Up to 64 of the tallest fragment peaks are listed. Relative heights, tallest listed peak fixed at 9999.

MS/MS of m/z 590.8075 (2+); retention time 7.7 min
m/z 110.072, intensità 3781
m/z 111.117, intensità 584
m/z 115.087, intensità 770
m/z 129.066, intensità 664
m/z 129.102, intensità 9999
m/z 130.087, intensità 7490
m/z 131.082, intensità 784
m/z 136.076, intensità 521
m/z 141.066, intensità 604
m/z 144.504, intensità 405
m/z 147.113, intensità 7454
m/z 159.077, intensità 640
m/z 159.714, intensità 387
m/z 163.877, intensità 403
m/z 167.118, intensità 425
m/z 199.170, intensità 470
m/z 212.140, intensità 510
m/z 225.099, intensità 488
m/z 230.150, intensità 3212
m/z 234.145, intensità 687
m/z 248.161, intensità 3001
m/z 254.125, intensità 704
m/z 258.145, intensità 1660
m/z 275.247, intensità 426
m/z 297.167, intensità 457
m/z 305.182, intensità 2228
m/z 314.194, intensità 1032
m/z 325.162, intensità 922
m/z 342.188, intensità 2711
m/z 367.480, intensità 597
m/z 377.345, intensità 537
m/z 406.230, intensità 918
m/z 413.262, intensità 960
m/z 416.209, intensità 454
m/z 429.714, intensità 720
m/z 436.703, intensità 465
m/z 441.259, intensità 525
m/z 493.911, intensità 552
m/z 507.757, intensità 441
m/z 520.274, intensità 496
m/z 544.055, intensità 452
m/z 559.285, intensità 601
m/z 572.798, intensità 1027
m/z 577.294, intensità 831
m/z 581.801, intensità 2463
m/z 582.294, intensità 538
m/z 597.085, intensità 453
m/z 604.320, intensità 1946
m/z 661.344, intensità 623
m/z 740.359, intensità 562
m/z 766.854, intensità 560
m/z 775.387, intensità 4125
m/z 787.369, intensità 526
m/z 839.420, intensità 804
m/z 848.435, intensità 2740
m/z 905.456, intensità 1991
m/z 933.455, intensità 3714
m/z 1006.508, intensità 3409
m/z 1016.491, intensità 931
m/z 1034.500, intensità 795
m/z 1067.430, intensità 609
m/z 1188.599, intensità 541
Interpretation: AGGRVYGNTGTK - secure, 99%
Calculated monoisotopic mass: 1179.5996 Da | Explained intensity: 76% | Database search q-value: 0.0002 | Species: Mus musculus | Precursor neutral mass: 1179.600 Da
Annotation: 147.11 [y1+], 248.16 [y2+], 305.18 [y3+], 406.23 [y4+], 520.27 [y5+], 577.29 [y6+], 740.36 [y7+], 839.42 [y8+], 129.07 [b2+], 342.19 [b4+], 441.26 [b5+], 604.32 [b6+], 661.34 [b7+], 775.39 [b8+], 933.46 [b10+], 1034.50 [b11+], 129.10 [y1-H2O+], 130.09 [y1-NH3+], 230.15 [y2-H2O+], 559.29 [y6-H2O+], 325.16 [b4-NH3+], 429.71 [b9-H2O++], 1016.49 [b11-H2O+], 314.19 [a4+], 413.26 [a5+], 905.46 [a10+], 1006.51 [a11+], 581.80 [prec-H2O++], 582.29 [prec-NH3++], 131.08 [int. TG-CO], 141.07 [int. TG-H2O], 159.08 [int. TG], 136.08 [imm. Y]

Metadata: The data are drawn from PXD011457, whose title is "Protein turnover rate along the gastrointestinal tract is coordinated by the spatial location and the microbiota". This one is from Mus musculus. Experimental condition: fraction: SAX fraction pH 11. The peptides result from digestion with trypsin. Acquired with HCD fragmentation.